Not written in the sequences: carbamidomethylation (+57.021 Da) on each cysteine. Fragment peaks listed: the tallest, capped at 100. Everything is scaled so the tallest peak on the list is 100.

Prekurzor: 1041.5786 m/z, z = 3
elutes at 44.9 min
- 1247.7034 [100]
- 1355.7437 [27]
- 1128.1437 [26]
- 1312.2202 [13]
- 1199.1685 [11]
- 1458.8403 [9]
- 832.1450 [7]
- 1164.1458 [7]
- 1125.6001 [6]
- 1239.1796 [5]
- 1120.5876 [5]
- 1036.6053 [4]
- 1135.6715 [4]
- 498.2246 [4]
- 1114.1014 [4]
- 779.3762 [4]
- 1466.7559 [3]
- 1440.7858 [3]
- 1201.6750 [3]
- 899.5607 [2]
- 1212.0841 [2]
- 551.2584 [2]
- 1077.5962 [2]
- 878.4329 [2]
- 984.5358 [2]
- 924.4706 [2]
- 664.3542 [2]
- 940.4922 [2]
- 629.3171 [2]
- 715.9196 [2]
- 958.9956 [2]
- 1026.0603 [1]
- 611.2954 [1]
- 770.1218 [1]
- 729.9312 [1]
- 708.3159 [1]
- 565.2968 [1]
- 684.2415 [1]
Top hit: VAELSEPAAPEVKETIHSVVHGLLATLSPK
P(correct): 0.90
Explained intensity: 76%
Ions assigned:
899.5607: y(9)
1036.6053: y(10)
1135.6715: y(11)
1458.8403: y(14)
729.9312: y(14)^2
1128.1437: y(21)^2
1199.1685: y(23)^2
1247.7034: y(24)^2
1312.2202: y(25)^2
1355.7437: y(26)^2
629.3171: b(6)
1239.1796: y(24)-NH3^2
611.2954: b(6)-H2O
565.2968: PAAPEV internal

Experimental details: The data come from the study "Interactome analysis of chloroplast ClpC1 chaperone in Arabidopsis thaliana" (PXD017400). Sample source (organism): Arabidopsis thaliana. The sample: material: rosette leaf, StrepTactin affinity eluate. The peptides come from proteins digested with trypsin. Instrument | Q Exactive.